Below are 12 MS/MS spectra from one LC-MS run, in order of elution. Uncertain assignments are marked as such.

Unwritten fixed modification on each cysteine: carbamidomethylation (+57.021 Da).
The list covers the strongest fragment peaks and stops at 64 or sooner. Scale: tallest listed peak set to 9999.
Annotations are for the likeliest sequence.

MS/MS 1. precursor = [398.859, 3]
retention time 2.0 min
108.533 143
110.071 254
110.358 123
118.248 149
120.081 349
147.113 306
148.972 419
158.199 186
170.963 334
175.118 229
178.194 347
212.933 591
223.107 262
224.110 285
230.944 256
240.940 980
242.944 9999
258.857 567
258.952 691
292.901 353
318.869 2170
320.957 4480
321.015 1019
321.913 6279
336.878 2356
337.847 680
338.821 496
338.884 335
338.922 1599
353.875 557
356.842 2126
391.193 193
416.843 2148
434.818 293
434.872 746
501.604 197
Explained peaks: no assignments
Ranking: no peptide assigned

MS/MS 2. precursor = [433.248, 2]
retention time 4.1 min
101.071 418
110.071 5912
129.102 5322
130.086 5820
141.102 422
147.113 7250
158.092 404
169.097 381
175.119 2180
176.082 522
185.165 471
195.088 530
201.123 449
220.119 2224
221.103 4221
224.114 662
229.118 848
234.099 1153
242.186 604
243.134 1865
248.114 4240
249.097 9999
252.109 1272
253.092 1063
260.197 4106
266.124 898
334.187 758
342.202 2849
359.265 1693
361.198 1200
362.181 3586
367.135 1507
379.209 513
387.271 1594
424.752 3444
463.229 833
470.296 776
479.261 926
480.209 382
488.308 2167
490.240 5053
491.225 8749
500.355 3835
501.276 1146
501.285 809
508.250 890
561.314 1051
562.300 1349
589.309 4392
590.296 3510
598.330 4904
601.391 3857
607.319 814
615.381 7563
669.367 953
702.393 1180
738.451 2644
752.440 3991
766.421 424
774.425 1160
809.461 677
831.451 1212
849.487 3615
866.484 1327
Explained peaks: no assignments
Ranking: not identified

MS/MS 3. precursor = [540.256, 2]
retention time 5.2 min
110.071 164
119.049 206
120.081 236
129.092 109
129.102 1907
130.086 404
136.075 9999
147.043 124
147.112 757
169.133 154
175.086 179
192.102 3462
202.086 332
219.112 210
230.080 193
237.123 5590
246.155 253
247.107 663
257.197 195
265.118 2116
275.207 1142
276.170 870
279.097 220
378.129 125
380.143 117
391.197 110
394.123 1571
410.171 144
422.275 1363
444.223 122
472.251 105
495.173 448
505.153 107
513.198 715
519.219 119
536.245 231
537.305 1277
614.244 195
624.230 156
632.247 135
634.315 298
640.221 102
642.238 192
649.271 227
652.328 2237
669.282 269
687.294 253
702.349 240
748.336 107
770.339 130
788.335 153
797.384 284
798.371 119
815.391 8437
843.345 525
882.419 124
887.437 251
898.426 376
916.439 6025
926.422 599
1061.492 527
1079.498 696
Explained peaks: no assignments
Ranking: no confident match

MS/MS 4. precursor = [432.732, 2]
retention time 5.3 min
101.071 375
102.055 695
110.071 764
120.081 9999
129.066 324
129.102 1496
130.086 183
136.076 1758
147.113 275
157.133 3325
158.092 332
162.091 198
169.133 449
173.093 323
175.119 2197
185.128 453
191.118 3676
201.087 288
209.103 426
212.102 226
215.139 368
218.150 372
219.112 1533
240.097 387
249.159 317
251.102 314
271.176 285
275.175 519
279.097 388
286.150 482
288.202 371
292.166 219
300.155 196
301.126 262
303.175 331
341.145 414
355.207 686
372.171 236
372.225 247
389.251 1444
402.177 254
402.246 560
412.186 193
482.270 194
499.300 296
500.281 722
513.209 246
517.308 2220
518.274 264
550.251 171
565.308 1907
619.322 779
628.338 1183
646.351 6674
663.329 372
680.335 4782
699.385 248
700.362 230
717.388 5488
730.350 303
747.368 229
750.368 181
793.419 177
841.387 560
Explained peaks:
y1 +R: 175.119
y2 +L: 288.202
y3 +T: 389.251
y4 +Q: 517.308
y5 +E: 646.351
y6 +A: 717.388
b2 +FA: 219.112
y1-NH3: 158.092
y2-NH3: 271.176
y3-NH3: 372.225
y4-H2O: 499.300
y4-NH3: 500.281
y5-H2O: 628.338
y6-NH3: 700.362
a2: 191.118
int(AE-CO): 173.093
int(AE): 201.087
int(TL): 215.139
imm Q: 101.071
imm E: 102.055
imm F: 120.081
Ranking:
1. FAEQTLR, 95%

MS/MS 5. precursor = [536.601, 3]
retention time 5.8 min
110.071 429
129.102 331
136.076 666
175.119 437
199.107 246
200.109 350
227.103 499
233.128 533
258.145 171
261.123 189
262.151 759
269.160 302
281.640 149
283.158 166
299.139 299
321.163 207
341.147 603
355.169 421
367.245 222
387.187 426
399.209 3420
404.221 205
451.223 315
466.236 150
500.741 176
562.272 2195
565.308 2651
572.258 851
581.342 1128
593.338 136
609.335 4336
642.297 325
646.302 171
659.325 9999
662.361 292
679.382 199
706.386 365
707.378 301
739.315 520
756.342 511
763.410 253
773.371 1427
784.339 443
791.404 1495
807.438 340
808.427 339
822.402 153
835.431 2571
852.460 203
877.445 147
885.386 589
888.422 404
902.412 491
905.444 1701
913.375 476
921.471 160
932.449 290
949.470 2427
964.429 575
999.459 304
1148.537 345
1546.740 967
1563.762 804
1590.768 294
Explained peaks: no assignments
Ranking: unknown

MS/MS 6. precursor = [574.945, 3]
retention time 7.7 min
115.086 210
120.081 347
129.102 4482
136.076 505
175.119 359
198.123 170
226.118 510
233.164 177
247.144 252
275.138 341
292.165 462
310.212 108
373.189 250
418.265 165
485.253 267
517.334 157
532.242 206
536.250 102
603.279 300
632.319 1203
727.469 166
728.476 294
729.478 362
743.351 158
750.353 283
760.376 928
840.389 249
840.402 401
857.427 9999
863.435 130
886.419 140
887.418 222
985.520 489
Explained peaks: no assignments
Ranking: no confident match

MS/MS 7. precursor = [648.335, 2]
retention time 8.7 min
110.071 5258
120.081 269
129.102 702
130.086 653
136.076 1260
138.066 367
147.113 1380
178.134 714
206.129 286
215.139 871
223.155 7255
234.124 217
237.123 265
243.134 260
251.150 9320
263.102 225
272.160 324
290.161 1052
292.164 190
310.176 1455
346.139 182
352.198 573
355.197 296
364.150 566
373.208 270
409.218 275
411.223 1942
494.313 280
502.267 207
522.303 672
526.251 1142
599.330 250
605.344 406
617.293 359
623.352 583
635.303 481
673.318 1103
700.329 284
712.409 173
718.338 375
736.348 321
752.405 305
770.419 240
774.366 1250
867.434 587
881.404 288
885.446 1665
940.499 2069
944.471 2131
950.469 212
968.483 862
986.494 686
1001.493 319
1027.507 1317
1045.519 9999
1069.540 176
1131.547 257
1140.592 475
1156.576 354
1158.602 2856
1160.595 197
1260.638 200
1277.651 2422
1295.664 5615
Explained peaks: no assignments
Ranking: unassigned

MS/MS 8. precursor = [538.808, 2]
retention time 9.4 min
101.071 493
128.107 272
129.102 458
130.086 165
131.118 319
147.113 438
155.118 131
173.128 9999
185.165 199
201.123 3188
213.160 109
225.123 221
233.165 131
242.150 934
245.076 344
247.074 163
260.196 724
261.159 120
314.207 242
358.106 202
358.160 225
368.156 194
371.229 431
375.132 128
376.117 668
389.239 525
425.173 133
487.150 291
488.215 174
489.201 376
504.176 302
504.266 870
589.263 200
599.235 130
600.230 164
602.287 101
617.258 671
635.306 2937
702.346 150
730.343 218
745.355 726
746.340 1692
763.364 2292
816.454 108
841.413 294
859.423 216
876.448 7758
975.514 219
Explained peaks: no assignments
Ranking: not identified

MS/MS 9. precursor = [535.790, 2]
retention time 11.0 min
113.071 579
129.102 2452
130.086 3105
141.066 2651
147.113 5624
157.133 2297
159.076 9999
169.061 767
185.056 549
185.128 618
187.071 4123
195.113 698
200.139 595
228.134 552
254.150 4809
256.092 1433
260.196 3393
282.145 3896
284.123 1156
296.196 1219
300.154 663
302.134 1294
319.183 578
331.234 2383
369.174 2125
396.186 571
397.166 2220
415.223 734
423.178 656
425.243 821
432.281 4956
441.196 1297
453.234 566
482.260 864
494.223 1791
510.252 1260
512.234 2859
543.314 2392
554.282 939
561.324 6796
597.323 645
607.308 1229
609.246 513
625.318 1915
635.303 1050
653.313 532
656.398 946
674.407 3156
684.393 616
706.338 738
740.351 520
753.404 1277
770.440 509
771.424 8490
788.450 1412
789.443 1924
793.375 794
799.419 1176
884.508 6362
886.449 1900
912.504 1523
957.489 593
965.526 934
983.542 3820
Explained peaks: no assignments
Ranking: no peptide assigned

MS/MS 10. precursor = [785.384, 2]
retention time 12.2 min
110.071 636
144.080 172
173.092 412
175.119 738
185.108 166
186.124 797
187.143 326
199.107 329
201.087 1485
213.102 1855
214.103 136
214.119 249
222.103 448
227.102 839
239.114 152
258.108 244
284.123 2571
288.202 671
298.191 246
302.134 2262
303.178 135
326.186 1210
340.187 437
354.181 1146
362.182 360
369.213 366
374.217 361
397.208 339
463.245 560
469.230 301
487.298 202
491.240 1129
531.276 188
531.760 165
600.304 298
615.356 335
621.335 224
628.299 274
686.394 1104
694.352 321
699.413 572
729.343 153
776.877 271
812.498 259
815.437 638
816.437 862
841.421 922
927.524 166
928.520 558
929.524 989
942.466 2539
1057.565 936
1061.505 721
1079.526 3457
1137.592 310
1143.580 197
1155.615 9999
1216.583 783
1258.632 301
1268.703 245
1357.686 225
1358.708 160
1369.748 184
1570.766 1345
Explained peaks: no assignments
Ranking: none found

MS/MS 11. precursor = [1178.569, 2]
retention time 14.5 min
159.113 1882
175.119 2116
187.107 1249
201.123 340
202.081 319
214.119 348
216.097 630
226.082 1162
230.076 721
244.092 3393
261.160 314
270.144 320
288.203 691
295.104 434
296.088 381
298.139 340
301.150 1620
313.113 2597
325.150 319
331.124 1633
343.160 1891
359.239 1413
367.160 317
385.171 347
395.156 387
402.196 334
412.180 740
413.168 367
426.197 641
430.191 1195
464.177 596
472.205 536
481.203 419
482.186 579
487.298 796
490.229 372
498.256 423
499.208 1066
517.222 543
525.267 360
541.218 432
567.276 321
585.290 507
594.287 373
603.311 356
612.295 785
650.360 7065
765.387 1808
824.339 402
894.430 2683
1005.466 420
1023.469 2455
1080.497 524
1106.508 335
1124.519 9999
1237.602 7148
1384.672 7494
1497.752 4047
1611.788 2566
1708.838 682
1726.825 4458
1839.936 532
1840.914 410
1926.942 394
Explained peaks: no assignments
Ranking: unknown

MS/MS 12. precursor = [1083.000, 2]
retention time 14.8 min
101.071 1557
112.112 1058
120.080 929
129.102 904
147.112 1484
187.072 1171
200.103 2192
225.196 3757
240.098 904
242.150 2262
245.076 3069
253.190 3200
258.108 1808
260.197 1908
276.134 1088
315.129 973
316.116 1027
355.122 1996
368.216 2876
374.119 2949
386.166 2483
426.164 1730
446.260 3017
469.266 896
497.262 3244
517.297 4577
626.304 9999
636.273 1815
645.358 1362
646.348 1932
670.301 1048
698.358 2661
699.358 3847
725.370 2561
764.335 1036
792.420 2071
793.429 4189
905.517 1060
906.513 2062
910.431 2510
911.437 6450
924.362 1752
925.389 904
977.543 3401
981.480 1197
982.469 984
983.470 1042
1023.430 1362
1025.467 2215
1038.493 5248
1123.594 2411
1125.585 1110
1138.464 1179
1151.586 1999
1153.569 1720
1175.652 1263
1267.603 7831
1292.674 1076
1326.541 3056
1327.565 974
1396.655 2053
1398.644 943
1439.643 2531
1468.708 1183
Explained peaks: no assignments
Ranking: no confident match

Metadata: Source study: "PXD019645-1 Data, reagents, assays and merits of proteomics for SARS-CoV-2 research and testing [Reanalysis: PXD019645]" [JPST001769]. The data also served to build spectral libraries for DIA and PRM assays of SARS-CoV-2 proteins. The peptides come from proteins digested with trypsin. Data acquired on Orbitrap Fusion Lumos.